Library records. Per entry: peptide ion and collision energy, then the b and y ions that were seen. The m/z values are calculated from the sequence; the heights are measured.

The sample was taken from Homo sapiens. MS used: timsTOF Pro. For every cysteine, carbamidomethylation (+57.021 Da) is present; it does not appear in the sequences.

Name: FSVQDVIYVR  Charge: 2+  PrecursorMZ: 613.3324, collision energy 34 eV
334.176:48% b3
437.251:28% y3
462.235:35% b4
550.335:46% y4
577.262:35% b5
649.403:31% y5
764.430:100% y6
892.489:37% y7
991.557:8% y8
1078.589:38% y9

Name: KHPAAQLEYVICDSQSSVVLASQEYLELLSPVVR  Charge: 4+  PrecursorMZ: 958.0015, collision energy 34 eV
274.187:58% y2
456.779:56% y8^2+
470.309:100% y4
557.341:83% y5
569.306:66% b10^2+
659.374:80% y11^2+
670.425:76% y6
705.864:74% b12^2+
746.431:37% b7
783.509:38% y7
870.922:39% b15^2+
908.514:72% y16^2+
912.551:22% y8
1007.489:54% b18^2+
1025.635:36% y9
1057.023:91% b19^2+
1113.565:43% b20^2+
1137.605:26% b10
1149.083:41% b21^2+
1317.741:43% y11
1321.150:57% b24^2+
1402.682:42% b25^2+
1523.745:34% b27^2+

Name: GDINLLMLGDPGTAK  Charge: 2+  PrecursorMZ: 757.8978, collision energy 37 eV
218.150:85% y2
286.140:45% b3
376.219:41% y4
400.183:22% b4
473.272:35% y5
513.267:35% b5
588.299:31% y6
626.351:59% b6
645.320:100% y7
757.391:27% b7
758.404:26% y8
870.475:12% b8
889.445:61% y9
927.497:21% b9
1002.529:34% y10
1042.524:24% b10
1115.613:11% y11
1229.656:4% y12

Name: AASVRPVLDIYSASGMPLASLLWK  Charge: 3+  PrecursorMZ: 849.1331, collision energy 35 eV
333.192:37% y2
446.276:39% y3
455.261:40% b9^2+
464.287:24% y8^2+
511.803:67% b10^2+
559.360:25% y4
636.851:38% b12^2+
637.352:100% y12^2+
672.370:31% b13^2+
681.404:28% b7
715.886:41% b14^2+
717.429:43% y6
744.396:3% b15^2+
794.488:3% b8
809.917:39% b16^2+
830.513:24% y7
909.515:24% b9
927.566:36% y8
1022.599:22% b10
1050.562:10% b21^2+
1058.607:42% y9
1115.628:34% y10
1202.660:30% y11
1272.695:20% b12
1273.697:40% y12
1343.732:22% b13
1360.729:44% y13
1487.785:4% b15
1618.826:30% b16

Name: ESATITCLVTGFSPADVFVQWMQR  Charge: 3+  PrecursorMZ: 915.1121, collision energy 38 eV
303.178:54% y2
389.167:38% b4
434.218:43% y3
502.251:41% b5
603.298:41% b6
620.297:32% y4
688.843:39% y11^2+
732.359:33% y12^2+
748.356:100% y5
763.329:9% b7
847.424:28% y6
876.413:33% b8
884.927:27% y15^2+
975.482:7% b9
994.493:10% y7
1076.529:16% b10
1093.561:19% y8
1121.543:25% y19^2+
1133.551:8% b11
1208.588:15% y9
1279.625:22% y10
1280.619:20% b12
1367.651:69% b13
1376.678:24% y11
1463.710:13% y12
1650.768:12% b16

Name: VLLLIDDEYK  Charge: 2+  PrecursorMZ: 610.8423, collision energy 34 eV
310.176:41% y2
439.328:46% b4
554.246:54% y4
669.273:54% y5
782.357:100% y6
895.441:98% y7
1008.525:28% y8
1121.609:34% y9

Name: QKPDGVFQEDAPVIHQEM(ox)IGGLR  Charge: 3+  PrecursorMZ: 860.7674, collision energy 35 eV
528.766:37% y9^2+
608.286:36% b11^2+
656.812:68% b12^2+
662.365:31% y6
683.369:33% y12^2+
776.401:100% y14^2+
895.447:50% b16^2+
904.952:20% y16^2+
919.467:43% y8
1028.020:56% y18^2+
1056.526:20% y9
1162.571:39% y21^2+
1524.769:25% b14

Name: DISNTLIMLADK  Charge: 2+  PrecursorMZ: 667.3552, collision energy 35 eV
333.177:69% y3
577.301:61% y5
644.325:37% b6
690.385:51% y6
757.409:52% b7
803.470:76% y7
904.517:33% y8
1105.592:100% y10

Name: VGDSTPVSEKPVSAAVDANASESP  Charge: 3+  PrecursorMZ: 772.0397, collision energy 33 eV
272.124:48% b3
460.204:63% b5
500.751:69% b10^2+
656.325:72% b7
762.899:71% b16^2+
790.321:28% y8
820.412:61% b17^2+
829.897:81% y17^2+
855.931:45% b18^2+
872.400:42% b9
912.952:43% b19^2+
927.958:54% y19^2+
948.471:100% b20^2+
1000.495:30% b10
1056.508:63% b22^2+
1079.511:37% y22^2+

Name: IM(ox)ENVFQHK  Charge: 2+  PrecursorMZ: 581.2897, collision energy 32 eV
504.212:100% b4
772.410:72% y6
878.408:77% b7
901.453:81% y7
1048.488:43% y8

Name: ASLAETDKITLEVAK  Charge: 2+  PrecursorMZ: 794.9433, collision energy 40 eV
218.150:100% y2
272.160:41% b3
446.261:86% y4
472.240:45% b5
573.288:41% b6
660.393:66% y6
688.315:55% b7
773.477:38% y7
816.410:26% b8
901.572:66% y8
929.494:23% b9
1016.599:36% y9
1030.542:19% b10
1117.646:27% y10
1143.626:43% b11
1246.689:41% y11
1272.668:9% b12
1317.726:16% y12
1442.774:5% b14